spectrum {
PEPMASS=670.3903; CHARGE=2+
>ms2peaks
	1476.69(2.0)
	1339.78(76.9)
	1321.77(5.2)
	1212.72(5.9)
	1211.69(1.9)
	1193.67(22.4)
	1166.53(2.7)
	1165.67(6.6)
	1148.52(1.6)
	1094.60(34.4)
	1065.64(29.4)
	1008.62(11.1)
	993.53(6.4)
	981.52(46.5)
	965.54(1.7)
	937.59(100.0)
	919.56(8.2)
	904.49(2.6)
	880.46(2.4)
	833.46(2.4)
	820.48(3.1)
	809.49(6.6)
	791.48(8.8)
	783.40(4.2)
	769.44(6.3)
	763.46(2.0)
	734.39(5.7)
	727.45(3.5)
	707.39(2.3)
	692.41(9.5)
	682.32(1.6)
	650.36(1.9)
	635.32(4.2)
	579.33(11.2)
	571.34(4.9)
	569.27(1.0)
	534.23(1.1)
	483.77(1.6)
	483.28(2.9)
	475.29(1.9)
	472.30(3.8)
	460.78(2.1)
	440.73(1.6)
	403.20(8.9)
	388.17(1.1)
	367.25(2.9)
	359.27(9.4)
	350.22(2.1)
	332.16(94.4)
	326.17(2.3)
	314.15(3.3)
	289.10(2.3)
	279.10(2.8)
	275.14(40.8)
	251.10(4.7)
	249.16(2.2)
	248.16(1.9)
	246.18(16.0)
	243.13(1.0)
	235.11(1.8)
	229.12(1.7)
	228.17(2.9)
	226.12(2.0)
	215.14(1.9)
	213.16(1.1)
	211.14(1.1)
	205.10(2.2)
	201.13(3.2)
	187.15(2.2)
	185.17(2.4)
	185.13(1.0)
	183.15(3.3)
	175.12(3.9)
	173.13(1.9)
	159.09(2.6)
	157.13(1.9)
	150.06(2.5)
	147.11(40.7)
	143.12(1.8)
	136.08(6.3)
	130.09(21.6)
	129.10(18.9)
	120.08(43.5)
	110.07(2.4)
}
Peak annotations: imm(F) = 120.08 | y1-H2O = 129.10 | y1-NH3 = 130.09 | y1 = 147.11 | int. PI-CO = 183.15 | int. IV-CO = 185.17 | int. DI-CO = 201.13 | int. FG = 205.10 | int. PI = 211.14 | int. IV = 213.16 | int. GAP = 226.12 | y2-H2O = 228.17 | int. DI = 229.12 | y2 = 246.18 | b2 = 275.14 | b3-H2O = 314.15 | int. PDI = 326.17 | b3 = 332.16 | y3 = 359.27 | int. PIR = 367.25 | b4 = 403.20 | y8-NH3 2+ = 460.78 | y5 = 571.34 | int. PIRPD = 579.33 | int. PIRPDI = 692.41 | y6 = 727.45 | b7 = 769.44 | y8 = 937.59 | b9 = 981.52 | y9 = 1008.62 | y10 = 1065.64 | b10 = 1094.60 | a11 = 1165.67 | b11 = 1193.67 | y11 = 1212.72 | precursor = 1339.78
Call: [Formyl]-VFGAPIRPDIVK
Confidence: probable
Modified residues: formylation on the N-terminus; Calculated mass: 1338.7660 Da; Matched intensity: 83%

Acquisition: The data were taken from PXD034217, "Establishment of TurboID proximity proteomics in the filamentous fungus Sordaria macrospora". Taxon: Sordaria macrospora. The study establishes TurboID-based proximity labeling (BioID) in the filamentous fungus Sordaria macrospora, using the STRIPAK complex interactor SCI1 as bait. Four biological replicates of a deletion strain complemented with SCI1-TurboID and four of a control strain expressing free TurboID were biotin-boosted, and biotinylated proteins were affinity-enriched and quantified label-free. Recorded for this sample: material: mycelium; medium: Sordaria Westergaard's medium with 50 nM biotin and 40 mg/L arginine; time: 4 days growth; treatment: biotin boost 10 µM, 30 min; extract: biotin affinity purification (Strep-Tactin). Enzymatic digestion was performed using trypsin. Measurements were performed with Q Exactive HF as the instrument. Processing: isotope clusters collapsed and converted to charge 1; other peaks left as measured.